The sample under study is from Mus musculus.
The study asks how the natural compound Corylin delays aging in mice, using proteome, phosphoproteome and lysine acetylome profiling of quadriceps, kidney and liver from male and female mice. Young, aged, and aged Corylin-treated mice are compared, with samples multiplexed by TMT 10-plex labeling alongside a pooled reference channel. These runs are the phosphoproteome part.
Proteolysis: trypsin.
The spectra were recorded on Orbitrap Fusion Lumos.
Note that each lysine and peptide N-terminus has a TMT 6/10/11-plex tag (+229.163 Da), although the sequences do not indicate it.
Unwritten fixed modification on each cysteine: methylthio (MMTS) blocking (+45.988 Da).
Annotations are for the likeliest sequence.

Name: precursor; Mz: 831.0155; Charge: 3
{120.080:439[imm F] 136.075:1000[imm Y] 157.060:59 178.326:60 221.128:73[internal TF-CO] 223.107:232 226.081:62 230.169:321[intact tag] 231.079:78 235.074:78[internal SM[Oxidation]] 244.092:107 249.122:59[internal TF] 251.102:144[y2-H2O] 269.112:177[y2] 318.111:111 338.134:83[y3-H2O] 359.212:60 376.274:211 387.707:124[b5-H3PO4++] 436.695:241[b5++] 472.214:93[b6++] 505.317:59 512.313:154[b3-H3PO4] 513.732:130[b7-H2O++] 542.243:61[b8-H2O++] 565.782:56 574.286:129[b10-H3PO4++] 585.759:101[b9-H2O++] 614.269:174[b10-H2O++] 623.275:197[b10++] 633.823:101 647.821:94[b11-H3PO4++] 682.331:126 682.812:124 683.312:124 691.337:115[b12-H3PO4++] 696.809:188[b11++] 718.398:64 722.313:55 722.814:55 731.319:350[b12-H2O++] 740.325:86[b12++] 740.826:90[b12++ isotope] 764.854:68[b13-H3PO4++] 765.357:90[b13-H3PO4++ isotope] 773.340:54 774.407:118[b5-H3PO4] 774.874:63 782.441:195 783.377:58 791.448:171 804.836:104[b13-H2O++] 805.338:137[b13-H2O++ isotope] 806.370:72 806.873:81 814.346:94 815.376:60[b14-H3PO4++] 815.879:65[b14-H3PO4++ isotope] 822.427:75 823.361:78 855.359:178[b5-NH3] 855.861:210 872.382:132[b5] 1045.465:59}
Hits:
1. RGS[Phospho]FDATGSGFSM[Oxidation]TFSSSSYS, probable, 90%
Molecular formula: C100[13C]4H153N25[15N]O41PS | Calculated mass: 2490.0249 Da | Cleavages seen: 6 of 20 | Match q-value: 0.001 | Organism: Mus musculus | Neutral mass: 2490.025 Da | Peptide ends: one end was not made by the enzyme | Order not shown by the fragments: R1-D5, T7-G10, M13-S19, Y20-S21